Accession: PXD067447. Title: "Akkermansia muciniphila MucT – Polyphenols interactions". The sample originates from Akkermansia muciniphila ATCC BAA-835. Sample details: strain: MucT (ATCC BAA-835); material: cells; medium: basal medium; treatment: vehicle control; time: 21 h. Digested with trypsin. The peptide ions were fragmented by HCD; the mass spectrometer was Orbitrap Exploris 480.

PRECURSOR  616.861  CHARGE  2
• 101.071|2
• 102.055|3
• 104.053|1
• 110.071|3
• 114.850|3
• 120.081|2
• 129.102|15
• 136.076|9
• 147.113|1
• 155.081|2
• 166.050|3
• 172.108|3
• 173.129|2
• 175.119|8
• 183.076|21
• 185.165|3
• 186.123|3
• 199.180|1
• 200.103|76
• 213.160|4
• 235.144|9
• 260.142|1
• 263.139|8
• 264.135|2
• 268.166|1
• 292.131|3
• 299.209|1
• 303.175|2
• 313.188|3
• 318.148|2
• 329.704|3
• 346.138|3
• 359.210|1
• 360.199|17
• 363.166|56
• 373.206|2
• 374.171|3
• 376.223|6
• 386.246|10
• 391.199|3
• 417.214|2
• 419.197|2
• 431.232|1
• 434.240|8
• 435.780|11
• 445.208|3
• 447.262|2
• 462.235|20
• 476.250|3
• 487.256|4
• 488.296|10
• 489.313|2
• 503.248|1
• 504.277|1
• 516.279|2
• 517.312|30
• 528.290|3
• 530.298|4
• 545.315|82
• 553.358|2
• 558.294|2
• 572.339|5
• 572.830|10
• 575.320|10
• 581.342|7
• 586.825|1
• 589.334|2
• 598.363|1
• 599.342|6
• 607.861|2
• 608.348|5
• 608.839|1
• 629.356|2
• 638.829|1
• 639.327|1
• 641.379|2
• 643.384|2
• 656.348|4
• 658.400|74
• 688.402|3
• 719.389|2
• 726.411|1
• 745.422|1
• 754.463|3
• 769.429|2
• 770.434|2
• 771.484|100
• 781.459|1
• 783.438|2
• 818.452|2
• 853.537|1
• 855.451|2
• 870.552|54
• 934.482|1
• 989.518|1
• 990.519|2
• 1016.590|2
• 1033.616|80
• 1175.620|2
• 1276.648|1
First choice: AQYVLLGKGGAR (99%)
Monoisotopic mass: 1231.7037 Da
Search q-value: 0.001
Cleavage: one end was not made by the enzyme
Residues whose order the peaks leave open: G10-A11
Annotation: {"Q immonium": 101.071, "Y immonium": 136.076, "a2+": 172.108, "y1+": 175.119, "b2-NH3+": 183.076, "internal-VL-CO": 185.165, "internal-GK": 186.123, "b2+": 200.103, "internal-VL": 213.160, "internal-YV-CO": 235.144, "internal-YV": 263.139, "internal-QY-CO": 264.135, "internal-QY": 292.131, "internal-LGK": 299.209, "y3+": 303.175, "y7++": 329.704, "b3-NH3+": 346.138, "y4+": 360.199, "b3+": 363.166, "internal-YVL": 376.223, "y8++": 386.246, "internal-QYV": 391.199, "a4+": 434.240, "y9++": 435.780, "b4-NH3+": 445.208, "b4+": 462.235, "y5+": 488.296, "y10++": 517.312, "y6-NH3+": 528.290, "y6+": 545.315, "b5-NH3+": 558.294, "y11-NH3++": 572.830, "b5+": 575.320, "y11++": 581.342, "precursor-NH3++": 608.348, "y7-NH3+": 641.379, "y7+": 658.400, "b6+": 688.402, "b7+": 745.422, "y8-NH3+": 754.463, "y8+": 771.484, "y9+": 870.552, "y10-NH3+": 1016.590, "y10+": 1033.616}